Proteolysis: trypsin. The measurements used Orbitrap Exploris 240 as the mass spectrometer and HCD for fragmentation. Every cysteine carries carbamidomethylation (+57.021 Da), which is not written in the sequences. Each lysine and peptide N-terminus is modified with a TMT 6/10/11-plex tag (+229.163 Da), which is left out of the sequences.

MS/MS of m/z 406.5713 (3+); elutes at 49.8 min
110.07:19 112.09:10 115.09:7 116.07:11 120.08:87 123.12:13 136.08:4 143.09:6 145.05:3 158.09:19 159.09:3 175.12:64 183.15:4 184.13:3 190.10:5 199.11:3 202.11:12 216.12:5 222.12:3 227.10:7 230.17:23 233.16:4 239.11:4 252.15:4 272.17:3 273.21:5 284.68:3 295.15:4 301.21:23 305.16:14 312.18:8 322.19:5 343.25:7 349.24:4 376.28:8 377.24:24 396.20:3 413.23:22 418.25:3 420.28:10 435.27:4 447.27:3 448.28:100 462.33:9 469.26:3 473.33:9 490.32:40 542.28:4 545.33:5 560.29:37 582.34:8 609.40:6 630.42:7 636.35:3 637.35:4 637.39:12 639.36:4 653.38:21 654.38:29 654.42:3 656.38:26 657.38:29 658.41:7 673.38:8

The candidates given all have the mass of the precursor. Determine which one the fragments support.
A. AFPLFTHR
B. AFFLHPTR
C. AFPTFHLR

A = AFPLFTHR.

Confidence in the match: 0.99
Marked peaks:
m/z 175.12: y1
m/z 312.18: y2
m/z 413.23: y3
m/z 560.29: y4
m/z 673.38: y5
m/z 301.21: b1
m/z 448.28: b2
m/z 545.33: b3
m/z 658.41: b4
m/z 158.09: y1-NH3
m/z 295.15: y2-NH3
m/z 396.20: y3-NH3
m/z 542.28: y4-H2O
m/z 273.21: a1
m/z 420.28: a2
m/z 630.42: a4
m/z 239.11: int. TH
m/z 110.07: immonium H
m/z 112.09: immonium R-NH3
m/z 120.08: immonium F
m/z 230.17: tag ion